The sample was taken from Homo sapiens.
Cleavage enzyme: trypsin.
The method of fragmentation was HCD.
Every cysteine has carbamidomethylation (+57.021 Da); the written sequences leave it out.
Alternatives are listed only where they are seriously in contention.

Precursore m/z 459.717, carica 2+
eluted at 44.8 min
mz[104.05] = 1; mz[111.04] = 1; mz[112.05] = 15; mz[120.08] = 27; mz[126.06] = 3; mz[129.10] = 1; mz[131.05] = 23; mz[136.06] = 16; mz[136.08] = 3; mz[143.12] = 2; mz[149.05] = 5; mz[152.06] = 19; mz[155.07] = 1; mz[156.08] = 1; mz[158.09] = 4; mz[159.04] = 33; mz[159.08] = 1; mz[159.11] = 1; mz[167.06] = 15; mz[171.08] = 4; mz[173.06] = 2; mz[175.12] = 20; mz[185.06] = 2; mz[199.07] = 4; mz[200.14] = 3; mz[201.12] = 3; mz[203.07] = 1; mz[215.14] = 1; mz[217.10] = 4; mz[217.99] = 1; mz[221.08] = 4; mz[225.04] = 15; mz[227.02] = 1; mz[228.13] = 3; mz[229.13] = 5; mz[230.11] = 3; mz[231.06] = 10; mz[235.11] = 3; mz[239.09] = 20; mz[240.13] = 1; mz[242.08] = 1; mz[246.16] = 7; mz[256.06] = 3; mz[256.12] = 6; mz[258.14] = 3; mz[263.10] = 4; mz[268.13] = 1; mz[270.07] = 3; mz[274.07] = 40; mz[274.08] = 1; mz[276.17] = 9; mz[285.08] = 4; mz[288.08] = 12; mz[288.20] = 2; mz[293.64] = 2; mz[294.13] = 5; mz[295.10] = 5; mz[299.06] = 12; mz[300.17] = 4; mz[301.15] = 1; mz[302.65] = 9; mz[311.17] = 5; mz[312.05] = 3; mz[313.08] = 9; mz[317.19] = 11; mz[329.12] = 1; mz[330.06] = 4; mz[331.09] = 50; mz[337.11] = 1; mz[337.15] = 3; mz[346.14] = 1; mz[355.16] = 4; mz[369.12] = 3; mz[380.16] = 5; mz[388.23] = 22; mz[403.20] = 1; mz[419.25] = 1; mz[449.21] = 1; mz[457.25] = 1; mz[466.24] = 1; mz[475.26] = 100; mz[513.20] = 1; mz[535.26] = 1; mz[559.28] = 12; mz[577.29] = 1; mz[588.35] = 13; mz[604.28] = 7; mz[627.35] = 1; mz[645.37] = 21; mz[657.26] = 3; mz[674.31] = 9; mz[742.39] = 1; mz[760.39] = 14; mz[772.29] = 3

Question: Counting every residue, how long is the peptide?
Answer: Length: 9 residues.

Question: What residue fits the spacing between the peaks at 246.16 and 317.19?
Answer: The spacing of 71.03 matches alanine (A), whose residue mass is 71.04.

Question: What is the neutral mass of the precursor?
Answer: 917.419 Da, i.e. (m/z − 1.00728) × 2.

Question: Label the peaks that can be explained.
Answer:
131.05  a1
158.09  y1-NH3
159.04  b1
159.08  SA internal
173.06  DG internal
175.12  y1
201.12  LS internal
229.13  y2-NH3
230.11  SAA internal
240.13  GLS-H2O internal
246.16  y2
256.06  b2-H2O
258.14  GLS internal
274.07  b2
300.17  y3-NH3
301.15  SAAA internal
313.08  b3-H2O
317.19  y3
331.09  b3
388.23  y4
457.25  y5-H2O
475.26  y5
513.20  b5-H2O
588.35  y6
627.35  y7-H2O
645.37  y7
742.39  y8-H2O
760.39  y8

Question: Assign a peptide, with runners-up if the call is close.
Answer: (carb)-DDGLSAAAR [almost certain, 99%]